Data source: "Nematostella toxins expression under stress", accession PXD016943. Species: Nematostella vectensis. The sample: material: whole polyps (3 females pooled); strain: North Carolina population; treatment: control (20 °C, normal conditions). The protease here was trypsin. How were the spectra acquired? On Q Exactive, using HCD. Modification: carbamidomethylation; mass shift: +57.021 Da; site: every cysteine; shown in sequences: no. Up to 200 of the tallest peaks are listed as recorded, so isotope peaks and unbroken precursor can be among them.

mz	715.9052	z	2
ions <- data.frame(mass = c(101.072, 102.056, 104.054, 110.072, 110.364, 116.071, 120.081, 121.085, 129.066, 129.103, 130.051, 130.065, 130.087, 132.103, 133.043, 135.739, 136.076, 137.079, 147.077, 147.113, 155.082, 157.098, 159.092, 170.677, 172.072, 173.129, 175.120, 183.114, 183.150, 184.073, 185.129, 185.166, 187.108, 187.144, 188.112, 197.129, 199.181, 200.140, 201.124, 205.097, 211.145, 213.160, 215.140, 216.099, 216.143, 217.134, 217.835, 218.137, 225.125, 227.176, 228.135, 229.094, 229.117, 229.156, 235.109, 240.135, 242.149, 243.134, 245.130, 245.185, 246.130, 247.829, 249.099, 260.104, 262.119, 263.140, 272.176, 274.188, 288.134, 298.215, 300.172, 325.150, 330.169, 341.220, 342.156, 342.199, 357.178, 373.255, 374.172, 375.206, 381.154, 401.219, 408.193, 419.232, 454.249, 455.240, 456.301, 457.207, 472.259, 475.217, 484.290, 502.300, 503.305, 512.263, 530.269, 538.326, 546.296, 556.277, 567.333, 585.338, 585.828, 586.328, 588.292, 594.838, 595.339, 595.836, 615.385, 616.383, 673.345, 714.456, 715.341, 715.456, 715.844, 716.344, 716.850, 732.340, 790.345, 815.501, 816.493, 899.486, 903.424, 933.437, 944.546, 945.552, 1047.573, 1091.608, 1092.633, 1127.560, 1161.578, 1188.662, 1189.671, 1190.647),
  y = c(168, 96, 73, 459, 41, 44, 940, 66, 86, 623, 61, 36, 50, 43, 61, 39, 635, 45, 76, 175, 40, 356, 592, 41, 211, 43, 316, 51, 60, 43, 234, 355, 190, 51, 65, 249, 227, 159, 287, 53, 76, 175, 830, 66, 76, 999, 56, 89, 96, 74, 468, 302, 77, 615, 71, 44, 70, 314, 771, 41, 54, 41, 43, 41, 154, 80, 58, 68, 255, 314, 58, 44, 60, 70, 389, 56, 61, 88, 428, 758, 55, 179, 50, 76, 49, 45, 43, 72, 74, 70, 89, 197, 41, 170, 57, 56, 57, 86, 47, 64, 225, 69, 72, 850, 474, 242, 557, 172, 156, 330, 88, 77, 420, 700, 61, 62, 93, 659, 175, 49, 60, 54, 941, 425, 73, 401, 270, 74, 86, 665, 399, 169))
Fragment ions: [(102.06, "a1"), (120.08, "imm F"), (121.09, "imm F isotope"), (175.12, "y1"), (215.14, "a2"), (216.14, "a2 isotope"), (225.13, "b2-H2O"), (243.13, "b2"), (274.19, "y2"), (330.17, "ETV internal"), (373.26, "y3"), (374.17, "PFE internal"), (475.22, "PFET internal"), (484.29, "y4-H2O"), (502.30, "y4"), (503.31, "y4 isotope"), (585.83, "y10-H2O++"), (586.33, "y10-H2O++ isotope"), (594.84, "y10++"), (595.34, "y10++ isotope"), (595.84, "y10++ 2nd isotope"), (615.39, "y5"), (616.38, "y5 isotope"), (815.50, "y7"), (944.55, "y8"), (945.55, "y8 isotope"), (1091.61, "y9"), (1188.66, "y10"), (1189.67, "y10 isotope")]
ID: EIPFETVLEVVR
Match probability: 99%
Formula: C66H107N15O20
Theoretical neutral mass: 1429.7817 Da
Share of listed intensity explained: 37%
Bonds covered: 9 of 11
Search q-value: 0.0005
Source protein: Uncharacterized protein (NEMVEDRAFT_v1g82668, A7RIQ3)
Residues: 246-257
Taxon: Nematostella vectensis
Precursor neutral mass: 1429.796 Da
Order not shown by the fragments: E1-I2, T6-V7